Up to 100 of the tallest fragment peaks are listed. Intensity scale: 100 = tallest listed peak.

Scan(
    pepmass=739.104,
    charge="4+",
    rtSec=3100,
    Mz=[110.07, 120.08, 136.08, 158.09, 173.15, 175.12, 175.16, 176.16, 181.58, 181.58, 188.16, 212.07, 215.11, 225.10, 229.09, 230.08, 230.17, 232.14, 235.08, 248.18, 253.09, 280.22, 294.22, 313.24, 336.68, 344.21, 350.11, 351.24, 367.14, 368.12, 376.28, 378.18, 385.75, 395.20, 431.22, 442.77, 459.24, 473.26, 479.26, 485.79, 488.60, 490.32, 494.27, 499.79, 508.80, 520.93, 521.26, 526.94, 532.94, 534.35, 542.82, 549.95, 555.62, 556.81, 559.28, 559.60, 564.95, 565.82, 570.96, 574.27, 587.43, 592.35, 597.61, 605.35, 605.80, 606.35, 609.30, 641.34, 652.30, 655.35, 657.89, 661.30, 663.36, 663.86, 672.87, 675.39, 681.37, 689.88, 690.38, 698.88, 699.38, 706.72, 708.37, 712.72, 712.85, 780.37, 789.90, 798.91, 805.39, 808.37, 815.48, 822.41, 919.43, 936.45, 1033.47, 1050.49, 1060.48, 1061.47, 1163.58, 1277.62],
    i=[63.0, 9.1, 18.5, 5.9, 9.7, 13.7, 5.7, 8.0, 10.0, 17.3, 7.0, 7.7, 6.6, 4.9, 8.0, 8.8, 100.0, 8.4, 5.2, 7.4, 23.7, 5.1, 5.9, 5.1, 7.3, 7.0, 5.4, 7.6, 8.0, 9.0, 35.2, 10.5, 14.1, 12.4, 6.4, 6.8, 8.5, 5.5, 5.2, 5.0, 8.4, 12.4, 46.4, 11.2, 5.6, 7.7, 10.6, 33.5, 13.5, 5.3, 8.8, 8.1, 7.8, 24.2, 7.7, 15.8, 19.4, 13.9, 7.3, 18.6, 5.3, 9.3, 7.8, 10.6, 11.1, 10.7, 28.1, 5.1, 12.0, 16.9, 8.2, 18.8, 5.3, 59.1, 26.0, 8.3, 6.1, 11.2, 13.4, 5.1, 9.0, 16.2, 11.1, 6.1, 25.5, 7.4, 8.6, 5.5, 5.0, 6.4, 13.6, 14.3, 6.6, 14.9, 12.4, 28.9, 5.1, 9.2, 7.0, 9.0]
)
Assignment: [TMT6plex]-K[TMT6plex]NS[Phospho]NNNVDHDNINNNVDVYGR
Confidence: very high, 99%
Modified residues: a TMT 6/10/11-plex tag on the N-terminus, a TMT 6/10/11-plex tag on K1 and phosphorylation on S3; Molecular formula: C113[13C]8H192N37[15N]2O45P; Calculated mass: 2952.3881 Da; Share of listed intensity explained: 54%; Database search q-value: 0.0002; Source protein: Nucleoporin NUP637, putative (PF3D7_0609000, C6KST7); Protein positions: 2120-2140; Species: Plasmodium falciparum; Order not fixed by the main ion series: S3-N6, V7-D8, H9-D10
Annotation: 110.07 [H immonium] | 136.08 [Y immonium] | 158.09 [y1-NH3] | 175.12 [y1] | 215.11 [y2-NH3] | 225.10 [DH-CO internal] | 229.09 [NN internal] | 230.08 [DN internal] | 230.17 [intact tag] | 232.14 [y2] | 253.09 [DH internal] | 294.22 [b1++] | 351.24 [b2++] | 367.14 [HDN internal] | 368.12 [DHD internal] | 378.18 [y3-NH3] | 385.75 [b3-H3PO4++] | 395.20 [y3] | 442.77 [b4-H3PO4++] | 494.27 [y4] | 499.79 [b5-H3PO4++] | 556.81 [b6-H3PO4++] | 559.60 [b10+++] | 587.43 [b1] | 597.61 [b11+++] | 605.80 [b6++] | 606.35 [b7-H3PO4++] | 609.30 [y5] | 663.86 [b8-H3PO4++] | 708.37 [y6] | 712.85 [b8++] | 789.90 [b10-H3PO4++] | 805.39 [y7-NH3] | 822.41 [y7] | 919.43 [y8-NH3] | 936.45 [y8] | 1033.47 [y9-NH3] | 1050.49 [y9] | 1163.58 [y10] | 1277.62 [y11]

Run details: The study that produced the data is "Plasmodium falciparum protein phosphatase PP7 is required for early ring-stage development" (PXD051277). Biological source: Plasmodium falciparum 3D7. Sample conditions: strain: 3D7 DiCre PP7-HA:loxP; material: schizonts (saponin-lysed parasite pellet); medium: RPMI 1640 with Albumax II in human erythrocytes; extract: SMOAC phosphopeptide enrichment, basic reversed-phase fractionation; tmt channels: vehicle (DMSO) vs rapamycin-induced PP7 disruption, 5 each; fraction: fraction 4. For digestion, trypsin was used. Fragmentation by HCD; spectra measured on Orbitrap Eclipse.